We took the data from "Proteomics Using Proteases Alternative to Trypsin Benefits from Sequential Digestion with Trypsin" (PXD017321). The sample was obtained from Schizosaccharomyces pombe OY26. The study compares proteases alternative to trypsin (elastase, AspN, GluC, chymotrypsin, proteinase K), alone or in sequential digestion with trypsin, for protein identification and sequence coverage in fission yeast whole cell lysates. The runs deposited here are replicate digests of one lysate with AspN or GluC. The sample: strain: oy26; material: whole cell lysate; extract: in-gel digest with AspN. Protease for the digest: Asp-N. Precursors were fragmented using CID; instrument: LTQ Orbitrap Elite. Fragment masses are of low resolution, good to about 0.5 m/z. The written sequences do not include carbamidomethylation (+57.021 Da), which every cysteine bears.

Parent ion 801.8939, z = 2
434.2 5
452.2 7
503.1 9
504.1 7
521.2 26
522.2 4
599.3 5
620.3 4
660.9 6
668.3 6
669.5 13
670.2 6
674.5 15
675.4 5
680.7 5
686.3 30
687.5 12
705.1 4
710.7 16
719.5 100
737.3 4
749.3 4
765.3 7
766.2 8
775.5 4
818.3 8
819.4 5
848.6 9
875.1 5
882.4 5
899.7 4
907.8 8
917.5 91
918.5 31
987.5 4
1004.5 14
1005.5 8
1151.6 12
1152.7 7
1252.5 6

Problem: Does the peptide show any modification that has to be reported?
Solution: No, there is none to report.

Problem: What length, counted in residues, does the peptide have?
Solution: Peptide length = 14 residues.

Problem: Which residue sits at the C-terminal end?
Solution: F, phenylalanine.

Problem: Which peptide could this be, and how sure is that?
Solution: DQFGKELVSFTNAF
Certainty: 0.99

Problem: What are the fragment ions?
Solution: 434.2 y4-H2O; 452.2 y4; 503.1 b9++; 599.3 y5; 668.3 y6-H2O; 686.3 y6; 687.5 y6 M+1; 719.5 b13++; 818.3 b7; 819.4 b7 M+1; 917.5 b8; 918.5 b8 M+1; 987.5 b9-NH3; 1004.5 b9; 1005.5 b9 M+1; 1151.6 b10; 1152.7 b10 M+1; 1252.5 b11

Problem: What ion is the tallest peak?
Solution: m/z: 719.5 | Ion: b13++ | Description: the first 13 residues (DQFGKELVSFTNA), charge 2+

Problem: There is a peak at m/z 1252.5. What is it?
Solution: At m/z 1252.5 the ion is b11, which denotes the first 11 residues (DQFGKELVSFT), charge 1+.